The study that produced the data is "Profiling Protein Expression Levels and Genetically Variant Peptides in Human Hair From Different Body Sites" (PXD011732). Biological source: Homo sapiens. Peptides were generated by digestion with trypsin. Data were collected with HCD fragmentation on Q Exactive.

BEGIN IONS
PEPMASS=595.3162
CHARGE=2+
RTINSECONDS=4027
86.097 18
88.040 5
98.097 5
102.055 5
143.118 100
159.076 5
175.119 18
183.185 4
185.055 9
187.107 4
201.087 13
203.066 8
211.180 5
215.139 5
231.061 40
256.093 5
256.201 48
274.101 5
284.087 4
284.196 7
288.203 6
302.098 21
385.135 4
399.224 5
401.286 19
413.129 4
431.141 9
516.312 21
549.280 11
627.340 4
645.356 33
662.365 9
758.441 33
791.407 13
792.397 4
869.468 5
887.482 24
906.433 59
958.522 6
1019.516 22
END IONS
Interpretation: [Carbamidomethyl]-ILDELTLC[Carbamidomethyl]R
Conf.: 85%
Other possibilities: none in contention
Modifications: carbamidomethylation on the N-terminus and carbamidomethylation on C8 | Precursor mass error: +0.5 ppm | Intensity explained: 52% | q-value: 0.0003 | Stretches of unproven order: T6-C8
Fragment assignments: y(1) = 175.119 | y(4) = 549.280 | y(5) = 662.365 | y(6) = 791.407 | y(7) = 906.433 | y(8) = 1019.516 | b(2) = 284.196 | b(3) = 399.224 | a(1) = 143.118 | a(2) = 256.201 | internal-LT = 215.139 | immonium L/I = 86.097 | immonium D = 88.040 | immonium E = 102.055